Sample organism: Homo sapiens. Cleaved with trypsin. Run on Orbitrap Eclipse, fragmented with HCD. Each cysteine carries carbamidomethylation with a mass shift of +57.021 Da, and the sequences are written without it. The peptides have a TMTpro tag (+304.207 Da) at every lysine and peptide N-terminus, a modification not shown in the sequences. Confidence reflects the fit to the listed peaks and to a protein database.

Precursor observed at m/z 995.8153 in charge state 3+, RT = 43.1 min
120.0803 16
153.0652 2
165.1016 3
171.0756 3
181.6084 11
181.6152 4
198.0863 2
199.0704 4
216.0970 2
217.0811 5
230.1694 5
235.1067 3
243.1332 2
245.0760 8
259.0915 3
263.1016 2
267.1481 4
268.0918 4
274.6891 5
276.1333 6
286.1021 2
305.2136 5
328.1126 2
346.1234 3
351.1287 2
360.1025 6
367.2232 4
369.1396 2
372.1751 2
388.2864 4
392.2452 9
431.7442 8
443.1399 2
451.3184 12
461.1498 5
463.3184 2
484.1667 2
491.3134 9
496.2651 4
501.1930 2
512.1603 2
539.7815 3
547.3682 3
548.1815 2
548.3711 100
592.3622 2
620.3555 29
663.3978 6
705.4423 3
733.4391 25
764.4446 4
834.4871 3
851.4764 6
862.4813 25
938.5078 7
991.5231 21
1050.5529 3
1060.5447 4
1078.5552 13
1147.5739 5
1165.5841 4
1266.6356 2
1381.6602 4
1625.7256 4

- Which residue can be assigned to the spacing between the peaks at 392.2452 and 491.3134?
  gap=99.0682; residue=valine (V); residue mass=99.0684

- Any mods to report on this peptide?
  No reportable modification.

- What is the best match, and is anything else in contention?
  SVELEESSTDEDFFQSSTDPK, 99%

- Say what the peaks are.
  548.3711 y2, 620.3555 b3, 862.4813 b5, 733.4391 b4, 991.5231 b6, 120.0803 imm. F, 1078.5552 b7, 451.3184 y1, 491.3134 b2, 392.2452 b1, 245.0760 DE internal, 938.5078 y6, 276.1333 FQ internal, 851.4764 y5, 360.1025 DED internal, 663.3978 y3, 1147.5739 b8-H2O, 217.0811 ES internal, 461.1498 TDED internal, 274.6891 y2^2, 305.2136 tag ion, 764.4446 y4, 1625.7256 b12, 199.0704 ES-H2O internal, 1060.5447 b7-H2O, 1381.6602 b10, 1165.5841 b8, 259.0915 EE internal, 346.1234 EES internal, 834.4871 a5, 235.1067 DF-CO internal, 705.4423 a4, 328.1126 EES-H2O internal, 243.1332 EL internal, 216.0970 QS internal, 263.1016 DF internal, 463.3184 a2, 592.3622 a3, 198.0863 QS-H2O internal, 372.1751 ELE internal, 1266.6356 b9

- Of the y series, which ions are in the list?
  y1, y2, y3, y4, y5 and y6.

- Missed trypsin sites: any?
  No missed sites.

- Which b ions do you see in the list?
  b1, b2, b3, b4, b5, b6, b7, b8, b9, b10 and b12.

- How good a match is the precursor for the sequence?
  Taking 995.8163 as the calculated m/z, the error equals -1.0 ppm.